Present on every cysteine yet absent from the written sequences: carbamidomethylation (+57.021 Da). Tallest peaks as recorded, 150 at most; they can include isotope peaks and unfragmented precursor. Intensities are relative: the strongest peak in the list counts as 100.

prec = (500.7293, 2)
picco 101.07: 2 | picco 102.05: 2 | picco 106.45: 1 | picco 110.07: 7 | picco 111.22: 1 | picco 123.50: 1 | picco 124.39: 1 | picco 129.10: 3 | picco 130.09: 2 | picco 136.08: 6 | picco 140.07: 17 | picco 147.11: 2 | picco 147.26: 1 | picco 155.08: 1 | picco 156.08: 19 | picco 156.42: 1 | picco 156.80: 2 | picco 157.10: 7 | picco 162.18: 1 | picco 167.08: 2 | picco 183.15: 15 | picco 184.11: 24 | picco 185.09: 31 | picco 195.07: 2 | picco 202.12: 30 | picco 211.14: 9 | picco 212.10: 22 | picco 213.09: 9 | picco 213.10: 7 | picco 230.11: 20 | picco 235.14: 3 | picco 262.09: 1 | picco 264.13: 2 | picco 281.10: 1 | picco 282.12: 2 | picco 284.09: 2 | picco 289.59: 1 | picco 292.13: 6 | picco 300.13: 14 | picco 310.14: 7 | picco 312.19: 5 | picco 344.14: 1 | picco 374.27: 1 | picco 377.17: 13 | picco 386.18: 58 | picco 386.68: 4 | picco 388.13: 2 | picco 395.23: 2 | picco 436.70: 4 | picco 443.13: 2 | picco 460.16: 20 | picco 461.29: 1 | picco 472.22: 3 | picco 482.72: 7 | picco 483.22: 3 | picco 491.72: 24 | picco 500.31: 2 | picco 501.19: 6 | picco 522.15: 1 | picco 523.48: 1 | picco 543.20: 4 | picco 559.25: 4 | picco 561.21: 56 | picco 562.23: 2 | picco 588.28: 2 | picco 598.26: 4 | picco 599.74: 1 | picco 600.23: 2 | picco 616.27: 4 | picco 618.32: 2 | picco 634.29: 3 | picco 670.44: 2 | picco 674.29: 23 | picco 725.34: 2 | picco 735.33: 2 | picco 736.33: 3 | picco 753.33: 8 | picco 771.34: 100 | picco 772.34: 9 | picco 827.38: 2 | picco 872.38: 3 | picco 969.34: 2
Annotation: a(1) = 101.07, immonium H = 110.07, y(1) = 156.08, int(PL-CO) = 183.15, a(2) = 202.12, int(PL) = 211.14, b(2)-H2O = 212.10, b(2)-NH3 = 213.09, y(2) = 213.10, b(2) = 230.11, int(TC) = 262.09, y(3)-H2O = 282.12, y(3) = 300.13, b(3)-NH3 = 310.14, int(TPL) = 312.19, y(7)-H2O^2 = 377.17, y(7)^2 = 386.18, y(7)^2+i = 386.68, y(8)^2 = 436.70, y(4) = 460.16, int(PLTC) = 472.22, parent-H2O^2 = 491.72, y(5)-H2O = 543.20, int(PLTCS) = 559.25, y(5) = 561.21, int(PLTCSG) = 616.27, y(6) = 674.29, y(7)-H2O = 753.33, y(7) = 771.34, y(7)+i = 772.34
Rank 1: QTPLTCSGH
Estimated confidence: near certain
Modifications: only the fixed ones; Chemical formula: C40H65N13O15S; Theoretical neutral mass: 999.4444 Da; Intensity explained: 73%; Bond coverage: 8 of 8; Order not shown by the fragments: none

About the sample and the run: The sample derives from Homo sapiens. The experiment used HCD for fragmentation.